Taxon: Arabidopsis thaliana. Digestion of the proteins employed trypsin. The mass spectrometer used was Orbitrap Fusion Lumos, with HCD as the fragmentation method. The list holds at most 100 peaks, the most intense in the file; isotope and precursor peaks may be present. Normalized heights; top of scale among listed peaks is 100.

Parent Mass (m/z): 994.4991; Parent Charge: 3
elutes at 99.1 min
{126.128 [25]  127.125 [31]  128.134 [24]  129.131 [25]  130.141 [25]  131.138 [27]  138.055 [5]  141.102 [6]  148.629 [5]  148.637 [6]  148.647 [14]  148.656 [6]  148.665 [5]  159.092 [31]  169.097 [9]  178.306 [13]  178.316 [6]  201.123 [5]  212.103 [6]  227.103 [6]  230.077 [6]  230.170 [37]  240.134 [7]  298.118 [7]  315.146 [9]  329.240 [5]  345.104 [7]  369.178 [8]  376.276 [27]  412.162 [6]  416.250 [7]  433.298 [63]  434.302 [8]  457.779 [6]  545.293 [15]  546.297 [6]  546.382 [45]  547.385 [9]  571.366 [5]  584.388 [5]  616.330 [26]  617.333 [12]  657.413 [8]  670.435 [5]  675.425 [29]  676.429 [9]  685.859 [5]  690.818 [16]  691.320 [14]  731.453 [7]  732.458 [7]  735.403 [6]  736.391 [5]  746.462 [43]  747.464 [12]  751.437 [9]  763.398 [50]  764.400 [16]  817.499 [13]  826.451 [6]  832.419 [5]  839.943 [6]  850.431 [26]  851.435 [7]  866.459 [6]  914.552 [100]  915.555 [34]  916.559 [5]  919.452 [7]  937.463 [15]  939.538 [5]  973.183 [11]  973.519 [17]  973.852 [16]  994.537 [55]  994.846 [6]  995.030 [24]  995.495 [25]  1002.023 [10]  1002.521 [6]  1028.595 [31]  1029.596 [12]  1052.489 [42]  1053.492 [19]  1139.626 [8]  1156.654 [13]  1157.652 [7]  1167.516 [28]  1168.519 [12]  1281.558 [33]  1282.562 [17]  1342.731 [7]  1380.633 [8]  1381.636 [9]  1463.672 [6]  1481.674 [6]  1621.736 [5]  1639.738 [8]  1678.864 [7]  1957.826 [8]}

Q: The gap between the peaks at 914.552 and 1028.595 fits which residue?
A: The distance between the peaks is 114.043, which fits the residue mass of asparagine (N), 114.043.

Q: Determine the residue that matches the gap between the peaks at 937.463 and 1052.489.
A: Observed 115.026, residue mass 115.027, matched to aspartate (D).

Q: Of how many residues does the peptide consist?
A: A total of 23 residues.

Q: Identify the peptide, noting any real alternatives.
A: (tmt)-WEAFSSDN(deam)NVTSAWQNPAAELGK(tmt)
Reliability: near certain, 98%

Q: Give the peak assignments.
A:
126.128 reporter ion
127.125 reporter ion
128.134 reporter ion
129.131 reporter ion
130.141 reporter ion
131.138 reporter ion
141.102 internal PA-28
159.092 imm. W
169.097 internal PA
201.123 internal VT
212.103 internal NP
230.077 internal N(deam)N
230.170 intact tag
240.134 internal PAA
315.146 internal WQ
345.104 internal DN(deam)N
369.178 internal PAAE
376.276 y1
416.250 b1
433.298 y2
434.302 y2 13C
457.779 y7^2
545.293 b2
546.297 b2 13C
546.382 y3
547.385 y3 13C
616.330 b3
617.333 b3 13C
657.413 y4-18
675.425 y4
676.429 y4 13C
735.403 a4
746.462 y5
747.464 y5 13C
763.398 b4
764.400 b4 13C
817.499 y6
832.419 b5-18
850.431 b5
851.435 b5 13C
914.552 y7
915.555 y7 13C
916.559 y7 13C2
919.452 b6-18
937.463 b6
1028.595 y8
1029.596 y8 13C
1052.489 b7
1053.492 b7 13C
1139.626 y9-17
1156.654 y9
1157.652 y9 13C
1167.516 b8
1168.519 b8 13C
1281.558 b9
1282.562 b9 13C
1342.731 y10
1380.633 b10
1381.636 b10 13C
1463.672 b11-18
1481.674 b11
1621.736 b13-18
1639.738 b13

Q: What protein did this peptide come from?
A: Probable clathrin assembly protein At4g32285 (At4g32285, Q8S9J8), residues 449 to 471; number of other genes with the same peptide: 1.